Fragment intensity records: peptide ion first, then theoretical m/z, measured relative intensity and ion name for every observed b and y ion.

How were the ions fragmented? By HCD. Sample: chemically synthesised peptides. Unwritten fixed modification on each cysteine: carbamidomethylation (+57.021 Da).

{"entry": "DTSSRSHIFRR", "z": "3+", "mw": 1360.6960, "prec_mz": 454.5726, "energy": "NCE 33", "peakList": [[175.119, 100, "y1+"], [217.082, 11, "b2+"], [296.190, 11, "y4++"], [408.235, 12, "y6++"], [478.288, 28, "y3+"], [573.318, 39, "y9++"], [623.842, 12, "y10++"], [771.338, 22, "b7+"]]}

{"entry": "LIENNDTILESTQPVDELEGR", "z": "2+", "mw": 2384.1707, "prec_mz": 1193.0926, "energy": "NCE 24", "peakList": [[175.119, 3, "y1+"], [227.175, 3, "b2+"], [232.140, 15, "y2+"], [356.218, 2, "b3+"], [361.183, 10, "y3+"], [470.261, 3, "b4+"], [474.267, 8, "y4+"], [584.304, 3, "b5+"], [603.310, 7, "y5+"], [699.331, 7, "b6+"], [718.337, 16, "y6+"], [800.378, 10, "b7+"], [913.463, 20, "b8+"], [914.458, 100, "y8+"], [1015.487, 2, "y18++"], [1026.547, 10, "b9+"], [1042.516, 18, "y9+"], [1080.009, 8, "y19++"], [1143.564, 14, "y10+"], [1155.589, 10, "b10+"], [1230.596, 43, "y11+"], [1242.621, 3, "b11+"], [1343.669, 2, "b12+"], [1359.639, 32, "y12+"], [1471.728, 9, "b13+"], [1472.723, 52, "y13+"], [1585.807, 9, "y14+"], [1686.854, 7, "y15+"]]}

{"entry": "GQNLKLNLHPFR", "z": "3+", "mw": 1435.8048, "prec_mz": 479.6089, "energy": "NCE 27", "peakList": [[175.119, 11, "y1+"], [186.087, 28, "b2+"], [210.124, 5, "y3++"], [278.653, 10, "y4++"], [300.130, 8, "b3+"], [322.187, 3, "y2+"], [335.195, 3, "y5++"], [384.722, 1, "b7++"], [392.217, 3, "y6++"], [413.214, 4, "b4+"], [419.240, 100, "y3+"], [441.264, 1, "b8++"], [448.759, 12, "y7++"], [509.793, 14, "b9++"], [512.806, 35, "y8++"], [556.299, 17, "y4+"], [569.348, 19, "y9++"], [626.370, 57, "y10++"], [654.393, 3, "b6+"], [669.383, 5, "y5+"], [768.436, 6, "b7+"], [783.426, 7, "y6+"], [881.520, 17, "b8+"], [896.510, 9, "y7+"], [1018.579, 1, "b9+"], [1024.605, 2, "y8+"]]}